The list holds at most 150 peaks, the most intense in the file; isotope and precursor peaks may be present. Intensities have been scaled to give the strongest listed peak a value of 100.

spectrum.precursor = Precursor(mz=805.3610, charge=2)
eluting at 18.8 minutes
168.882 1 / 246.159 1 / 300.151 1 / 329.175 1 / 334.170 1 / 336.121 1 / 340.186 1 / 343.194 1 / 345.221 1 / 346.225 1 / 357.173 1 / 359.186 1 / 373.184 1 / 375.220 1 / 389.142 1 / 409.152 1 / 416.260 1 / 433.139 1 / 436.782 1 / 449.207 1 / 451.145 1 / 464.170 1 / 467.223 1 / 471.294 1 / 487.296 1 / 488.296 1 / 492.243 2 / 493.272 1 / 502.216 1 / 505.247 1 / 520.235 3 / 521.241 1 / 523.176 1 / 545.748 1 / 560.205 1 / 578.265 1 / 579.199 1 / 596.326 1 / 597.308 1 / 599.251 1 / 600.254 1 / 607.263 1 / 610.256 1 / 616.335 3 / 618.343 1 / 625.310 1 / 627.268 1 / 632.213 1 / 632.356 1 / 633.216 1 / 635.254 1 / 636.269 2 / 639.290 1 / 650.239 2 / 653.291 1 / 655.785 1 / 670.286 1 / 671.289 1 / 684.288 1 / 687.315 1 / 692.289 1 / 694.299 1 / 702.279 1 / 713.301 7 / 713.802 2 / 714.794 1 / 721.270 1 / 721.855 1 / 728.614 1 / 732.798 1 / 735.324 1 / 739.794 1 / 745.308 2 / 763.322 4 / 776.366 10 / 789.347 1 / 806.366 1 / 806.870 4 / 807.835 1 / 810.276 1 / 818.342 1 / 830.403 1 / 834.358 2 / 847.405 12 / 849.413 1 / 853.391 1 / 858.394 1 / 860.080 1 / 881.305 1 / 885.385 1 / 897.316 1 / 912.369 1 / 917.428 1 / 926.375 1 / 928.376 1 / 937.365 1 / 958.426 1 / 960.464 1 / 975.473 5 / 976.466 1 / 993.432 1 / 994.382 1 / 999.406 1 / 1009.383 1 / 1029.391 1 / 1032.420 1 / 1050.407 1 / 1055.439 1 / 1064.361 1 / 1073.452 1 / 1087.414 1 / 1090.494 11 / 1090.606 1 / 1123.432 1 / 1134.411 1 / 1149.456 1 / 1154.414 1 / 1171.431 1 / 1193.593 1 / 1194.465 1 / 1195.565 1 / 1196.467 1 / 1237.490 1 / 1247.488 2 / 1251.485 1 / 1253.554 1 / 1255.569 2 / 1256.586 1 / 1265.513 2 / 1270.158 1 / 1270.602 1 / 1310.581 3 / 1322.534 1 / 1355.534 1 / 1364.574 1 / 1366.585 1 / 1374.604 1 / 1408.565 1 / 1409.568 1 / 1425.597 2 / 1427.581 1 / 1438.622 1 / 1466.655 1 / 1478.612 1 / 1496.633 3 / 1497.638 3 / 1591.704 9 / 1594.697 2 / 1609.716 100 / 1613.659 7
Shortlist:
1) IADGYDQAC(cam)EAAVAR: almost certain
PTMs: carbamidomethylation on C9
Monoisotopic mass: 1608.7202 Da
Share of listed intensity explained: 72%
Organism: Periconia digitata
Observed mass: 1608.707 Da
Stretches of unproven order: A14-R15
Matched peaks: 246.16 y(2), 345.22 y(3), 416.26 y(4), 487.30 y(5), 616.34 y(6), 776.37 y(7), 847.41 y(8), 975.47 y(9), 1090.49 y(10), 545.75 y(10)^2, 1253.55 y(11), 1310.58 y(12), 655.79 y(12)^2, 1425.60 y(13), 713.30 y(13)^2, 1496.63 y(14), 300.15 b(3), 357.17 b(4), 520.24 b(5), 635.25 b(6), 763.32 b(7), 834.36 b(8), 994.38 b(9), 1123.43 b(10), 1194.47 b(11), 1265.51 b(12), 1364.57 b(13), 958.43 y(9)-NH3, 1073.45 y(10)-NH3, 1408.57 y(13)-NH3, 1478.61 y(14)-H2O, 745.31 b(7)-H2O, 1247.49 b(12)-H2O, 492.24 a(5), 735.32 a(7), 806.37 a(8), 1609.72 prec, 451.15 internal DGYD, 488.30 y(5) isotope, 521.24 b(5) isotope, 713.80 y(13)^2 isotope, 1409.57 y(13)-NH3 isotope, 1497.64 y(14) isotope

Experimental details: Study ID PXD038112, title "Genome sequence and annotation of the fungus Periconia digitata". The sample was taken from Periconia digitata. The sample: strain: Y3 (CNCM I-4278); material: mycelium. The sample was digested using trypsin. Instrument of acquisition: timsTOF Pro.